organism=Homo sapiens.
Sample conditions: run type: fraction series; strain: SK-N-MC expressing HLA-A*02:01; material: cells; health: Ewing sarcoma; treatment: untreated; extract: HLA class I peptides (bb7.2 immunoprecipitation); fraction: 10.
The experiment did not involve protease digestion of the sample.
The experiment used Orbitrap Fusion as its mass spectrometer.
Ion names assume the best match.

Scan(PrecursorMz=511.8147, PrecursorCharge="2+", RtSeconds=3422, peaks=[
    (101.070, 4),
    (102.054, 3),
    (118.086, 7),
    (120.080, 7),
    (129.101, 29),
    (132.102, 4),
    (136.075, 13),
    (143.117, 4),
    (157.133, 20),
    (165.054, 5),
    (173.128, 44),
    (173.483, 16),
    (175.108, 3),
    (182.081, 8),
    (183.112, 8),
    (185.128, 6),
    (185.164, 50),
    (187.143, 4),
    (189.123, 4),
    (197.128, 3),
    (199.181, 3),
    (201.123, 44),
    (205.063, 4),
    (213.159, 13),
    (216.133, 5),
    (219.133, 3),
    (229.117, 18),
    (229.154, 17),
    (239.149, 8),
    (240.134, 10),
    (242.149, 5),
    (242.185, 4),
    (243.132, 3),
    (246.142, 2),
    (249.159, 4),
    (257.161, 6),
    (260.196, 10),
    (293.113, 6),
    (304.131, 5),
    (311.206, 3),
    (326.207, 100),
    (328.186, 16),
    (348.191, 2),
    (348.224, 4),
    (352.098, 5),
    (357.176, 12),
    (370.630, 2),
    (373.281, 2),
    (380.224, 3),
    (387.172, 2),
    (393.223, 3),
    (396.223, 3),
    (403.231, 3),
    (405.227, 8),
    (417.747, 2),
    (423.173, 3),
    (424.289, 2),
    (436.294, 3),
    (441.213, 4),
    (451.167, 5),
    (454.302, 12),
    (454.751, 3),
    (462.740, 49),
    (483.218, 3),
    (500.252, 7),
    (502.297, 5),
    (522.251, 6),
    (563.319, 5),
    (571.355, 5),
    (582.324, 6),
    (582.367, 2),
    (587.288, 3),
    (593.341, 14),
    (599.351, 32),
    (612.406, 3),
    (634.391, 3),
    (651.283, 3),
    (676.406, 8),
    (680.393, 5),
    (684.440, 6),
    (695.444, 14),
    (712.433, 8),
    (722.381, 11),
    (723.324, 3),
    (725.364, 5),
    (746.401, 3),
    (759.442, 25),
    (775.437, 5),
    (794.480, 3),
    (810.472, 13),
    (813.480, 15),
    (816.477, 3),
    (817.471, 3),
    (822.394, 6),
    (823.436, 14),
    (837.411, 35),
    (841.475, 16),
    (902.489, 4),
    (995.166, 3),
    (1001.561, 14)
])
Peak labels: 132.102 y1, 229.154 y2, 326.207 y3, 454.302 y4, 695.444 y6, 348.224 y6²⁺, 810.472 y7, 213.159 b2, 328.186 b3, 794.480 b7, 436.294 y4-H2O, 680.393 b6-NH3, 185.164 a2, 357.176 internal-DIQ, 101.070 immonium Q
Top hit: VLDIQKPPL [99%]
PTMs: none | Formula: C48H83N11O13 | Precursor mass error: -2.3 ppm | Share of listed intensity explained: 27% | From protein: Tyrosine-protein phosphatase non-receptor type 13 (PTPN13, Q12923) | Species: Homo sapiens | Observed mass: 1021.615 Da | Residues the ladder does not order: V1-L2, I4-Q5